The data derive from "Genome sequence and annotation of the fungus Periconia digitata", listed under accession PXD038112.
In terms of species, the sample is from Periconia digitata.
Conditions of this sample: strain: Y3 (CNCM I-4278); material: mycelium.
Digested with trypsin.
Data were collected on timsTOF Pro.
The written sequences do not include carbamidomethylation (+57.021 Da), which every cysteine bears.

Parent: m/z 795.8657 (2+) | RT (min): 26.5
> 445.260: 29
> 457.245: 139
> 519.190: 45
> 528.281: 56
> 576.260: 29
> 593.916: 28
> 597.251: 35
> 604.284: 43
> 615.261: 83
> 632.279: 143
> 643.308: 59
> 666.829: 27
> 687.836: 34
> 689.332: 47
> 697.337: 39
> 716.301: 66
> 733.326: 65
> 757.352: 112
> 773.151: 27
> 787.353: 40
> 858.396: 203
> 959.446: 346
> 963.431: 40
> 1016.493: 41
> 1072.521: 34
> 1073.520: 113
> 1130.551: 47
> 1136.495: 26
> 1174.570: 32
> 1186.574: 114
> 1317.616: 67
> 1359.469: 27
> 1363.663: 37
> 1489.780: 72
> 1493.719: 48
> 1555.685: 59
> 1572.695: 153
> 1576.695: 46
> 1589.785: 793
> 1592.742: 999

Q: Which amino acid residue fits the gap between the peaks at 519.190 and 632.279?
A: The difference is 113.089, which corresponds to leucine or isoleucine (L/I), residue mass 113.084.

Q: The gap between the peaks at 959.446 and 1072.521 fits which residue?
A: Between the peaks lies a gap of 113.075, matching leucine or isoleucine (L/I), for which the residue mass is 113.084.

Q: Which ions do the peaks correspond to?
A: y4 (457.245) | y5 (528.281) | y6 (643.308) | y7 (757.352) | y8 (858.396) | y9 (959.446) | y10 (1072.521) | y11 (1186.574) | y12 (1317.616) | b4 (519.190) | b5 (632.279) | b6 (733.326) | b5-NH3 (615.261) | b6-NH3 (716.301) | a5 (604.284) | precursor-NH3++ (787.353)

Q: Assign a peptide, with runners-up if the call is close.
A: SWMNITTNDAPQGR (99%)